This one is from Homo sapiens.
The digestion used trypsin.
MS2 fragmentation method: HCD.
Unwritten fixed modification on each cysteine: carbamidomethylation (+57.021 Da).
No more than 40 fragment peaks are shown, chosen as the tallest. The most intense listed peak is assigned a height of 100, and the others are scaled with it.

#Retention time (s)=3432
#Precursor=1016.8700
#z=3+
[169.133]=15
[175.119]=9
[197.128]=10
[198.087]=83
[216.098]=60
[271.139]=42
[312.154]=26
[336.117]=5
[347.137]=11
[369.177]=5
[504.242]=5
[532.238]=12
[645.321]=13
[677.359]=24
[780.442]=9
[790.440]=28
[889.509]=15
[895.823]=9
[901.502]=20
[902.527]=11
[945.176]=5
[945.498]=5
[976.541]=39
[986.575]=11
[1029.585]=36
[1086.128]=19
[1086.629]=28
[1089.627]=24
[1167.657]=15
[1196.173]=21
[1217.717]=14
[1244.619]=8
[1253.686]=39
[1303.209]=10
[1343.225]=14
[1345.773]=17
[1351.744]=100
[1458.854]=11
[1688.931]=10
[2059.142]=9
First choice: GSAMPVDGYISGLLNDIQKLSVISSNTLR 0.99
Elemental formula: C132H222N36O44S; Error: -2.6 ppm; Cleavages seen: 17 of 28; From protein: Serine/threonine-protein kinase PAK 6 (PAK6, Q9NQU5); Organism: Homo sapiens; Measured neutral mass: 3047.588 Da; Order not fixed by the main ion series: G1-A3, S11-D16, S24-L28
Fragment annotation: 169.133 -> internal PV-CO, 175.119 -> y1, 197.128 -> internal PV, 198.087 -> b3-H2O, 216.098 -> b3, 312.154 -> internal PVD, 336.117 -> internal DGY, 347.137 -> b4, 369.177 -> internal PVDG, 532.238 -> internal PVDGY, 645.321 -> internal PVDGYI, 677.359 -> y6, 790.440 -> y7, 889.509 -> y8, 945.176 -> y26+++, 976.541 -> y9, 1029.585 -> y19++, 1086.128 -> y20++, 1086.629 -> y20++ iso1, 1089.627 -> y10, 1167.657 -> y21++, 1196.173 -> y22++, 1217.717 -> y11, 1253.686 -> y23++, 1303.209 -> y24++, 1343.225 -> y25-NH3++, 1345.773 -> y12, 1351.744 -> y25++, 1458.854 -> y13